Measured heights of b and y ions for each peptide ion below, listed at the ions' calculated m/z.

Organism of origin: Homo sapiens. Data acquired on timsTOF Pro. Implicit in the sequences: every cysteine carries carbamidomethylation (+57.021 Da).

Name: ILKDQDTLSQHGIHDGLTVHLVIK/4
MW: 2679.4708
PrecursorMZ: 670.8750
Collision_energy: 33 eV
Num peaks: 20
359.265 540 y3
405.266 864 y7(2+)
472.349 526 y4
490.319 810 y9(2+)
609.408 567 y5
616.362 398 y11(2+)
668.846 742 b12(2+)
701.414 999 y13(2+)
708.477 675 y6
713.383 959 b6
769.944 722 y14(2+)
809.524 607 y7
833.973 729 y15(2+)
934.031 614 y17(2+)
936.484 446 b17(2+)
984.555 520 y18(2+)
1036.542 331 b19(2+)
1042.068 607 y19(2+)
1094.657 412 y10
1142.605 486 b10

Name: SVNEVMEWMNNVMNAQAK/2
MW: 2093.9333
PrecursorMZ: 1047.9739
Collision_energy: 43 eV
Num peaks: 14
417.246 999 y4
430.193 728 b4
529.262 642 b5
531.289 476 y5
660.302 370 b6
662.329 542 y6
761.397 377 y7
789.345 331 b7
875.440 642 y8
975.424 410 b8
1106.464 139 b9
1120.524 423 y10
1306.603 417 y11
1566.686 284 y13

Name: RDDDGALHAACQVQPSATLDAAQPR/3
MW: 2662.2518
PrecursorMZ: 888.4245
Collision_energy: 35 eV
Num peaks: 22
440.699 696 b8(2+)
476.218 810 b9(2+)
542.305 643 y5
563.796 651 y11(2+)
630.248 431 b6
655.781 939 b12(2+)
657.331 636 y6
705.315 636 b13(2+)
743.332 681 b7
769.344 999 b14(2+)
770.416 651 y7
871.463 939 y8
880.391 394 b8
942.500 863 y9
960.971 681 y18(2+)
1017.513 500 y19(2+)
1022.465 787 b10
1061.484 568 b20(2+)
1126.585 764 y11
1182.496 325 b11
1254.644 394 y12
1537.681 613 b14

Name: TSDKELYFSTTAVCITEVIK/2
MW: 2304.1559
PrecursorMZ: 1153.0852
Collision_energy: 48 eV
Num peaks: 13
260.197 464 y2
432.209 675 b4
561.251 999 b5
589.356 421 y5
674.336 885 b6
702.440 263 y6
837.399 517 b7
862.470 789 y7
961.539 614 y8
984.467 412 b8
1071.499 596 b9
1321.703 587 y12
1443.700 727 b13

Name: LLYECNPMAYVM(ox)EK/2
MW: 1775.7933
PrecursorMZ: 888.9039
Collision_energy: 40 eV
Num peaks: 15
227.175 467 b2
390.239 999 b3
519.281 816 b4
679.312 632 b5
685.323 660 y5
756.360 293 y6
793.355 541 b6
887.400 266 y7
890.408 944 b7
984.453 477 y8
1092.485 669 b9
1098.496 467 y9
1258.526 431 y10
1387.569 403 y11
1550.632 568 y12

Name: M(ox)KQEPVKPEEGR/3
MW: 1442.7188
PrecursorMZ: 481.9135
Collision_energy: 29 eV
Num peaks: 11
361.183 645 y3
404.196 411 b3
490.226 173 y4
533.239 350 b4
587.278 999 y5
630.292 428 b5
715.373 341 y6
729.360 230 b6
814.442 255 y7
911.495 337 y8
1040.537 341 y9

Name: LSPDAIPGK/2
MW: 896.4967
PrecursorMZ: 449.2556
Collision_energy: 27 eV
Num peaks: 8
301.187 999 y3
414.271 288 y4
484.240 347 b5
485.308 347 y5
597.324 212 b6
600.335 721 y6
697.388 569 y7
784.420 295 y8

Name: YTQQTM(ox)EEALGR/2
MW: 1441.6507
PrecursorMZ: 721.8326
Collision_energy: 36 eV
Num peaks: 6
674.347 468 y6
821.382 319 y7
922.430 404 y8
1027.404 999 b8
1050.488 786 y9
1178.547 517 y10